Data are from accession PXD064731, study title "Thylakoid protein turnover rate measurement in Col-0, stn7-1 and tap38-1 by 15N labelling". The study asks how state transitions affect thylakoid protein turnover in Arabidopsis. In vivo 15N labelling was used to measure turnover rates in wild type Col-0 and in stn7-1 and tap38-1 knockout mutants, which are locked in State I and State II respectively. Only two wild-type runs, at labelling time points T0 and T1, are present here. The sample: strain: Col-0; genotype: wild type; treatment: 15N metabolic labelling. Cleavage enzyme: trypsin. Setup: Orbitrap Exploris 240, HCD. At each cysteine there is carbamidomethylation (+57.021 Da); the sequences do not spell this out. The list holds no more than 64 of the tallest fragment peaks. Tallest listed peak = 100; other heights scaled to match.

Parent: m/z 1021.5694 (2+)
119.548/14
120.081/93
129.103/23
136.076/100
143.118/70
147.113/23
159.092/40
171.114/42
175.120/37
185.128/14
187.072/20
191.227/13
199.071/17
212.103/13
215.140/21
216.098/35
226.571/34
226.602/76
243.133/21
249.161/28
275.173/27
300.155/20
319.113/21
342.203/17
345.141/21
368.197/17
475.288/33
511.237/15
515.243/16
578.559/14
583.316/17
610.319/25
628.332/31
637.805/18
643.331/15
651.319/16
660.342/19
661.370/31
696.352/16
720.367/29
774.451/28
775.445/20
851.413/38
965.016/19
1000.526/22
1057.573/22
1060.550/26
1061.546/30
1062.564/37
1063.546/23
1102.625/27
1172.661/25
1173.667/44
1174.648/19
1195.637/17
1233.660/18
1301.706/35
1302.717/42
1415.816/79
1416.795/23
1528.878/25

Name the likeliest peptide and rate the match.
GLESQIIEADIVLWTVGAK [0.99]

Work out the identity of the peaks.
y1-H2O (129.103), a2 (143.118), y1 (147.113), W immonium (159.092), b2 (171.114), y3 (275.173), b3 (300.155), int. ESQ (345.141), y5 (475.288), b5 (515.243), b6-H2O (610.319), b6 (628.332), y6 (661.370), y7 (774.451), y11 (1172.661), y12 (1301.706), y12 M+1 (1302.717)

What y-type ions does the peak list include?
y1, y3, y5, y6, y7, y11 and y12.